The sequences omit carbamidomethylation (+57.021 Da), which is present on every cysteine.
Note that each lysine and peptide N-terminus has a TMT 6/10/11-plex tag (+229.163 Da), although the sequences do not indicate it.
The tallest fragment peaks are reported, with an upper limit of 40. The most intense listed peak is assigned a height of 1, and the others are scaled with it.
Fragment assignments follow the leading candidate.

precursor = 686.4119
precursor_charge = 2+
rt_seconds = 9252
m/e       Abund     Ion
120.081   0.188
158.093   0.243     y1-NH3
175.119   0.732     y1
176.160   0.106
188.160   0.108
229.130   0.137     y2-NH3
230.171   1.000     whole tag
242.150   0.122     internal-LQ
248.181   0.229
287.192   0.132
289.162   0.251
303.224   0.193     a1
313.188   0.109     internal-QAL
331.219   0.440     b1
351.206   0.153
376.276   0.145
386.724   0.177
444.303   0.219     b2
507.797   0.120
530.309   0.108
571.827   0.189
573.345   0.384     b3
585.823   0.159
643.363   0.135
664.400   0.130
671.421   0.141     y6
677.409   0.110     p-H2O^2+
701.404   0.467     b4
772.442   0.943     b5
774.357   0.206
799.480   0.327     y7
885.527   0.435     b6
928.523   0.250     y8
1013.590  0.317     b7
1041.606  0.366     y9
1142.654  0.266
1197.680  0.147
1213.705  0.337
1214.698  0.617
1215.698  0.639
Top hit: TLEQALQLAR 0.99
Chemical formula: C57[13C]4H107N16[15N]O18; Calculated monoisotopic mass: 1370.8085 Da; Error: +0.6 ppm; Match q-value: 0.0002; From protein: Dystonin (DST, Q03001); Location: 5713-5722; Stretches of unproven order: L8-A9

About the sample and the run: The sample analysed here came from Homo sapiens. Sample details: material: lung tissue; clinical group: never-smoker lung adenocarcinoma without EGFR or ALK alteration; extract: tryptic peptides, high-pH reversed-phase fraction, global proteome; fraction: 9. Digest: trypsin. The peptide ions were fragmented by HCD; the mass spectrometer was Q Exactive.